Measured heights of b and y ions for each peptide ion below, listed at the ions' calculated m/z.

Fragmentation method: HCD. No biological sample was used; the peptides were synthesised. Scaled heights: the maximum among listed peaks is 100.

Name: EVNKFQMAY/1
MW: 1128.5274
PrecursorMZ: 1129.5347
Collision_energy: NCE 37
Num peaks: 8
182.081 14 y1
229.118 67 b2
253.118 14 y2
343.161 39 b3
384.159 5 y3
471.256 27 b4
618.325 100 b5
746.383 18 b6

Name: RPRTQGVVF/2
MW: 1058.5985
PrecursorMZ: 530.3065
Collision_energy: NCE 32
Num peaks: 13
166.086 44 y1
254.161 11 b2
256.159 3 b4 2+
265.155 43 y2
320.188 10 b5 2+
348.699 17 b6 2+
398.233 64 b7 2+
410.262 5 b3
447.767 100 b8 2+
795.458 12 b7
806.452 9 y7
894.527 4 b8
903.505 48 y8

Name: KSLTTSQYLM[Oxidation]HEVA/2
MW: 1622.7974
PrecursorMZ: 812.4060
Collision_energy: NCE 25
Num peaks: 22
216.134 3 b2
329.218 4 b3
430.266 3 b4
455.225 8 y4
531.314 4 b5
602.260 6 y5
653.827 18 b11 2+
704.842 6 y12 2+
715.344 5 y6
718.348 100 b12 2+
746.404 4 b7
767.882 86 b13 2+
878.408 5 y7
909.468 4 b8
1006.466 2 y8
1022.552 6 b9
1093.498 4 y9
1169.587 10 b10
1194.546 3 y10
1295.594 4 y11
1306.646 2 b11
1495.710 2 y13

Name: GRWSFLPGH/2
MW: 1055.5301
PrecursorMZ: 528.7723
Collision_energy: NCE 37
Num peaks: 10
156.077 100 y1
213.098 18 y2
214.130 4 b2
310.151 39 y3
400.209 1 b3
487.241 4 b4
634.310 28 b5
747.394 38 b6
844.446 2 b7
901.468 24 b8

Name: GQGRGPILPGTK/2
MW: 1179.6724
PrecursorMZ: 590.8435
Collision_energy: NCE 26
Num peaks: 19
147.113 7 y1
186.087 2 b2
248.160 6 y2
305.182 2 y3
390.230 1 b8 2+
399.210 3 b4
402.235 87 y4
438.756 3 b9 2+
456.231 1 b5
467.267 2 b10 2+
498.303 1 y10 2+
515.319 11 y5
517.791 5 b11 2+
666.368 14 b7
779.452 100 b8
782.477 3 y8
933.526 7 b10
995.600 1 y10
1034.574 10 b11

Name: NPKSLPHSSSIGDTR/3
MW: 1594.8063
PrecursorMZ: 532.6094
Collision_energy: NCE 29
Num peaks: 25
175.119 6 y1
212.103 4 b2
276.167 100 y2
340.198 3 b3
387.716 19 b7 2+
431.233 12 b8 2+
448.215 12 y4
474.749 5 b9 2+
480.231 5 y9 2+
518.265 7 b10 2+
528.757 29 y10 2+
540.314 6 b5
561.299 7 y5
574.807 3 b11 2+
585.299 7 y11 2+
603.317 3 b12 2+
628.815 25 y12 2+
648.331 12 y6
660.831 33 b13 2+
692.863 18 y13 2+
735.363 21 y7
741.389 19 y14 2+
822.395 38 y8
959.454 4 y9
1056.507 3 y10

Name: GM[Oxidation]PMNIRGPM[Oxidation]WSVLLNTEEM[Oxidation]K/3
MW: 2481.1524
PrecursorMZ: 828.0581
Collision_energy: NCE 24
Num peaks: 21
147.113 5 y1
205.064 25 b2
294.148 4 y2
497.250 3 y8 2+
552.233 4 y4
653.281 4 y5
695.807 7 b12 2+
745.341 7 b13 2+
767.324 18 y6
801.883 8 b14 2+
816.385 9 b7
858.425 4 b15 2+
880.408 24 y7
911.945 6 y15 2+
968.487 5 y16 2+
993.492 23 y8
1025.508 15 y17 2+
1091.029 4 y18 2+
1092.561 9 y9
1139.555 100 y19 2+
1179.593 7 y10